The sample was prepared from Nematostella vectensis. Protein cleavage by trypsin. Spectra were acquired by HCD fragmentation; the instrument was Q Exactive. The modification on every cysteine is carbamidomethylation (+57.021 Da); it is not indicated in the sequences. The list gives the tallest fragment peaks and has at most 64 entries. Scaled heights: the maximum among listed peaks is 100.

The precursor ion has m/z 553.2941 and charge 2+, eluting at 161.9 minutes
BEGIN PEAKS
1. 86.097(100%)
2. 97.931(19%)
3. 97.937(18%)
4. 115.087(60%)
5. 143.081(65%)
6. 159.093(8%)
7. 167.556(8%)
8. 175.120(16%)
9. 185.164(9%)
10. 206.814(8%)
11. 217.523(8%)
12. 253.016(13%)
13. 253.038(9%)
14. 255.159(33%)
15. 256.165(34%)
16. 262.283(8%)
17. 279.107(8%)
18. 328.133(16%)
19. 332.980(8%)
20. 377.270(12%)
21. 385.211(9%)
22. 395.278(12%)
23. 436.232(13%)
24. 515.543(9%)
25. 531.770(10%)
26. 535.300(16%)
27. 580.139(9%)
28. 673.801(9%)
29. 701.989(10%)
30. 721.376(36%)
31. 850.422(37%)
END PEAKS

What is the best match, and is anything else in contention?
(carb)-VLEWVFNR 85%; none of these 15%

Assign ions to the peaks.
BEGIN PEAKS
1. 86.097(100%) [imm L/I]
2. 97.931(19%) [unknown]
3. 97.937(18%) [unknown]
4. 115.087(60%) [a1+]
5. 143.081(65%) [b1+]
6. 159.093(8%) [imm W]
7. 167.556(8%) [unknown]
8. 175.120(16%) [y1+]
9. 185.164(9%) [unknown]
10. 206.814(8%) [unknown]
11. 217.523(8%) [unknown]
12. 253.016(13%) [unknown]
13. 253.038(9%) [unknown]
14. 255.159(33%) [unknown]
15. 256.165(34%) [b2+]
16. 262.283(8%) [unknown]
17. 279.107(8%) [unknown]
18. 328.133(16%) [unknown]
19. 332.980(8%) [unknown]
20. 377.270(12%) [unknown]
21. 385.211(9%) [b3+]
22. 395.278(12%) [unknown]
23. 436.232(13%) [y3+]
24. 515.543(9%) [unknown]
25. 531.770(10%) [unknown]
26. 535.300(16%) [y4+]
27. 580.139(9%) [unknown]
28. 673.801(9%) [unknown]
29. 701.989(10%) [unknown]
30. 721.376(36%) [y5+]
31. 850.422(37%) [y6+]
END PEAKS